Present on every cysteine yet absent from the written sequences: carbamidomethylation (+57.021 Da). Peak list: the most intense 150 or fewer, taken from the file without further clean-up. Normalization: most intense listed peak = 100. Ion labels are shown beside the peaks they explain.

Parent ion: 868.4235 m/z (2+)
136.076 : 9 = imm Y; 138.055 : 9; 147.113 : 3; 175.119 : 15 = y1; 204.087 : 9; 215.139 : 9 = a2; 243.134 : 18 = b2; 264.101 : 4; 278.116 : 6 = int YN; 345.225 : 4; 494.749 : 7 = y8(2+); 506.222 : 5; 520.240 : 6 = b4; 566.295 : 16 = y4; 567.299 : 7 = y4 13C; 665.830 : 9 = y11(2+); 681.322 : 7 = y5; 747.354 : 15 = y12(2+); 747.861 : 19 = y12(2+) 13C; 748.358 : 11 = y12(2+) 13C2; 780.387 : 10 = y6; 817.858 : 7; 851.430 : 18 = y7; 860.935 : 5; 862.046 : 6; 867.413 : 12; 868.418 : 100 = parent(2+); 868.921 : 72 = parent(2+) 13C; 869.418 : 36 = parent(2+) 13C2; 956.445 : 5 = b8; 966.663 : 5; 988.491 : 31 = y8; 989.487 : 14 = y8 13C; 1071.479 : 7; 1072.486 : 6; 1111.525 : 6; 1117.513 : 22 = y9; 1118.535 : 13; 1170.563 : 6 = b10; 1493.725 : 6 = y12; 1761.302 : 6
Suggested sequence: IEYNVEHAVDYVER
P(correct): 0.99
Not ruled out: none in contention
Elemental formula: C77H114N20O26 | Calculated mass: 1734.8213 Da | Matched intensity: 82% | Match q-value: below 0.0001 | Taxon: Mus musculus | Observed mass: 1734.832 Da

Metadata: organism=Mus musculus. Experimental condition: material: brain tryptic digest; dose: 100 ng peptide injected. Proteins were cut into peptides with trypsin. Acquisition: HCD on Q Exactive.